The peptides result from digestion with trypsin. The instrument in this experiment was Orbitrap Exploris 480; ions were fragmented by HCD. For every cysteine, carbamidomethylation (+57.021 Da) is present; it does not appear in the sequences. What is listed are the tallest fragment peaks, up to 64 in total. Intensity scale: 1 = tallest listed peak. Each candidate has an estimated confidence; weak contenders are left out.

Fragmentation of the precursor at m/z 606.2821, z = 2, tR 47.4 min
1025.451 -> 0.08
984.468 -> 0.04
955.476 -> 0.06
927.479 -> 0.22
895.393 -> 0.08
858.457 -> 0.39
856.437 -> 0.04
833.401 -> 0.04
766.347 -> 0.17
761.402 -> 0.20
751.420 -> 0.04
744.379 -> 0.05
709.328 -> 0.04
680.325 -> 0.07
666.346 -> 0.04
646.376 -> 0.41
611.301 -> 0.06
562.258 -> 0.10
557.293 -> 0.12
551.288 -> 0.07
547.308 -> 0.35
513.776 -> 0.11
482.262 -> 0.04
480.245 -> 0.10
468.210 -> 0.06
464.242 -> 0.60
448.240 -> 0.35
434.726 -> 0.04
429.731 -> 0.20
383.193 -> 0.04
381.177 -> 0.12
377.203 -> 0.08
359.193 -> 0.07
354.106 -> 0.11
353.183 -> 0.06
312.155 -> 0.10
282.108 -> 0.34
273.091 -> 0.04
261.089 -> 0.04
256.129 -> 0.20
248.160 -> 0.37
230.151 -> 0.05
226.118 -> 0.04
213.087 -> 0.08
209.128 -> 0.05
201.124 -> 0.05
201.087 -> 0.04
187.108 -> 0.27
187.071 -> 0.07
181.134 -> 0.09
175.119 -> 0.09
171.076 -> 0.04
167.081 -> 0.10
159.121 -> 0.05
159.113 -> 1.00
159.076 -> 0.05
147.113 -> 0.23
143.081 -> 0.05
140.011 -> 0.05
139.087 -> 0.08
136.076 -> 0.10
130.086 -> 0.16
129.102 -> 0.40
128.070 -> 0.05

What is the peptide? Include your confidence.
* SVS(ph)PDVVAETK (prob. 99%)

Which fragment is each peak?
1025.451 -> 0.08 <y9>
984.468 -> 0.04 <unassigned>
955.476 -> 0.06 <unassigned>
927.479 -> 0.22 <y9-H3PO4>
895.393 -> 0.08 <unassigned>
858.457 -> 0.39 <y8>
856.437 -> 0.04 <unassigned>
833.401 -> 0.04 <unassigned>
766.347 -> 0.17 <unassigned>
761.402 -> 0.20 <y7>
751.420 -> 0.04 <unassigned>
744.379 -> 0.05 <y7-NH3>
709.328 -> 0.04 <unassigned>
680.325 -> 0.07 <unassigned>
666.346 -> 0.04 <b7-H3PO4>
646.376 -> 0.41 <y6>
611.301 -> 0.06 <internal-PDVVAE>
562.258 -> 0.10 <unassigned>
557.293 -> 0.12 <parent-H3PO4^2+>
551.288 -> 0.07 <unassigned>
547.308 -> 0.35 <y5>
513.776 -> 0.11 <y10-H3PO4^2+>
482.262 -> 0.04 <internal-PDVVA>
480.245 -> 0.10 <unassigned>
468.210 -> 0.06 <b5-H3PO4>
464.242 -> 0.60 <y9-H3PO4^2+>
448.240 -> 0.35 <y4>
434.726 -> 0.04 <unassigned>
429.731 -> 0.20 <y8^2+>
383.193 -> 0.04 <unassigned>
381.177 -> 0.12 <unassigned>
377.203 -> 0.08 <y3>
359.193 -> 0.07 <y3-H2O>
354.106 -> 0.11 <b3>
353.183 -> 0.06 <b4-H3PO4>
312.155 -> 0.10 <internal-PDV>
282.108 -> 0.34 <unassigned>
273.091 -> 0.04 <unassigned>
261.089 -> 0.04 <unassigned>
256.129 -> 0.20 <b3-H3PO4>
248.160 -> 0.37 <y2>
230.151 -> 0.05 <y2-H2O>
226.118 -> 0.04 <unassigned>
213.087 -> 0.08 <internal-PD>
209.128 -> 0.05 <unassigned>
201.124 -> 0.05 <unassigned>
201.087 -> 0.04 <internal-AE>
187.108 -> 0.27 <b2>
187.071 -> 0.07 <unassigned>
181.134 -> 0.09 <unassigned>
175.119 -> 0.09 <unassigned>
171.076 -> 0.04 <unassigned>
167.081 -> 0.10 <unassigned>
159.121 -> 0.05 <unassigned>
159.113 -> 1.00 <a2>
159.076 -> 0.05 <unassigned>
147.113 -> 0.23 <y1>
143.081 -> 0.05 <unassigned>
140.011 -> 0.05 <unassigned>
139.087 -> 0.08 <unassigned>
136.076 -> 0.10 <unassigned>
130.086 -> 0.16 <y1-NH3>
129.102 -> 0.40 <y1-H2O>
128.070 -> 0.05 <unassigned>